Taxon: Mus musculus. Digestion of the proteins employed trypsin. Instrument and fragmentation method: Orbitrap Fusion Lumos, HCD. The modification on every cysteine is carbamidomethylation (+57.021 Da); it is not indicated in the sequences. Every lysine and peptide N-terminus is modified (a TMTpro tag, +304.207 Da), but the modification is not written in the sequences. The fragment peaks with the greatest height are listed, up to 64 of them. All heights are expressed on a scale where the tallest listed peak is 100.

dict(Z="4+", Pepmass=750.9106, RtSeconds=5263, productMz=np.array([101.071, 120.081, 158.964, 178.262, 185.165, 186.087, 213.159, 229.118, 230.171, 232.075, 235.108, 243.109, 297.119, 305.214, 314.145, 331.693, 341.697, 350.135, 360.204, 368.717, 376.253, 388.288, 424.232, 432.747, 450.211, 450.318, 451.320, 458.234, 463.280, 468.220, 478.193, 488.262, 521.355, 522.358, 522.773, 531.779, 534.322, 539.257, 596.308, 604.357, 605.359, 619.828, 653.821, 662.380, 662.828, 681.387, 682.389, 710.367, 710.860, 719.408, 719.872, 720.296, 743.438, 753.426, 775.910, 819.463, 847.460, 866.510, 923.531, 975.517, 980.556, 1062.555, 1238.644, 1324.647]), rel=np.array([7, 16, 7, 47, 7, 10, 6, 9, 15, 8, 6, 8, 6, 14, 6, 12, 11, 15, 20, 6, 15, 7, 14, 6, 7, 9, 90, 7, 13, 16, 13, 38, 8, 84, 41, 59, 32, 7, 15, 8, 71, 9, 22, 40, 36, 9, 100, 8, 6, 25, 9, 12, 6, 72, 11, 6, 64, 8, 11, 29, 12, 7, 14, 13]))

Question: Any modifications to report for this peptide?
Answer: No, none to report.

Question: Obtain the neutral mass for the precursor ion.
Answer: Mass (neutral) 2999.613 Da, computed as (m/z − 1.00728) × 4.

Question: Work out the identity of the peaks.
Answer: 451.320 -> y1, 522.358 -> y2, 682.389 -> y3, 341.697 -> y3^2, 753.426 -> y4, 866.510 -> y5, 923.531 -> y6, 980.556 -> y7, 1238.644 -> y11, 619.828 -> y11^2, 376.253 -> b1, 463.280 -> b2, 534.322 -> b3, 605.359 -> b4, 662.380 -> b5, 719.408 -> b6, 847.460 -> b7, 975.517 -> b8, 1062.555 -> b9, 1324.647 -> b11, 819.463 -> a7, 185.165 -> internal LV-CO, 186.087 -> internal GQ, 213.159 -> internal LV, 229.118 -> internal DL, 232.075 -> internal AC, 235.108 -> internal SF, 243.109 -> internal GGQ, 314.145 -> internal GQQ, 350.135 -> internal SFD, 478.193 -> internal QSFD, 101.071 -> Q immonium, 120.081 -> F immonium, 305.214 -> whole tag

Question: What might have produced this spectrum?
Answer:
1) ASAAGGQQSFDLLVIGGGSGGLACAK 0.99